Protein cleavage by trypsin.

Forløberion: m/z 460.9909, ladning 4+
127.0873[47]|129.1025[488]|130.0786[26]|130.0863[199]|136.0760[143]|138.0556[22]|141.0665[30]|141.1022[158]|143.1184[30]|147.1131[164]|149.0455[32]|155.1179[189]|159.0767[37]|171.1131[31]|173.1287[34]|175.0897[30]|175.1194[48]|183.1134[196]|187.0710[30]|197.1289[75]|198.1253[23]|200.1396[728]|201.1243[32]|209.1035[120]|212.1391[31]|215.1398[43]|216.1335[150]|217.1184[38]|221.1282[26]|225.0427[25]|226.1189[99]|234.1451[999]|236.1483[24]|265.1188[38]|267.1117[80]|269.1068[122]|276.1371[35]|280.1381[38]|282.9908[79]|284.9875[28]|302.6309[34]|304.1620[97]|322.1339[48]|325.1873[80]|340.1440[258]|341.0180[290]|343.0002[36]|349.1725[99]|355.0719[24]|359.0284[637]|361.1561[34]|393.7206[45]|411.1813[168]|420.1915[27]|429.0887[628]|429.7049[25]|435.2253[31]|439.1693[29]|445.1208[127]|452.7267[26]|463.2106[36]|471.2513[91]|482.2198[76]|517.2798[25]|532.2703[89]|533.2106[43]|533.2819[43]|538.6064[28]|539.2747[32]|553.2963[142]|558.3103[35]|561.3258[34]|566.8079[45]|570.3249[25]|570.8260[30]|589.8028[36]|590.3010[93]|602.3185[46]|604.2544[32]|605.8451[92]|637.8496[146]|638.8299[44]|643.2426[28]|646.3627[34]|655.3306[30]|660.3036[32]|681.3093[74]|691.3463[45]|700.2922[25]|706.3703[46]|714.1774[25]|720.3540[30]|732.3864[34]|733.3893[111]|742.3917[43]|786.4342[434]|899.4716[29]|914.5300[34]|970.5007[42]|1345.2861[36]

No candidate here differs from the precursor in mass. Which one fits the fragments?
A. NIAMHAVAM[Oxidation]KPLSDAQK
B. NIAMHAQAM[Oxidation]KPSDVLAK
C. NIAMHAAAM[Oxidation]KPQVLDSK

Answer: C

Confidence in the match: very high, 99%
Labelled peaks: y2 at 234.1451 | a2 at 200.1396 | y1-H2O at 129.1025 | y7 at 786.4342 | internal-AMH at 340.1440 | y1-NH3 at 130.0863 | internal-AMHA at 411.1813 | y1 at 147.1131 | y2-H2O at 216.1335 | y12²⁺ at 637.8496 | internal-PQVLD at 553.2963 | y3 at 349.1725 | y12-CH4SO²⁺ at 605.8451 | y13³⁺ at 471.2513 | internal-PQV at 325.1873 | y11²⁺ at 602.3185 | y13²⁺ at 706.3703 | y10²⁺ at 566.8079 | y7²⁺ at 393.7206 | y2-NH3 at 217.1184 | internal-HAA at 280.1381 | y8 at 914.5300 | internal-AAAM[Oxidation] at 361.1561 | y5 at 561.3258 | y3²⁺ at 175.0897 | y11-CH4SO²⁺ 13C at 570.8260 | y15³⁺ at 538.6064 | y11-CH4SO²⁺ at 570.3249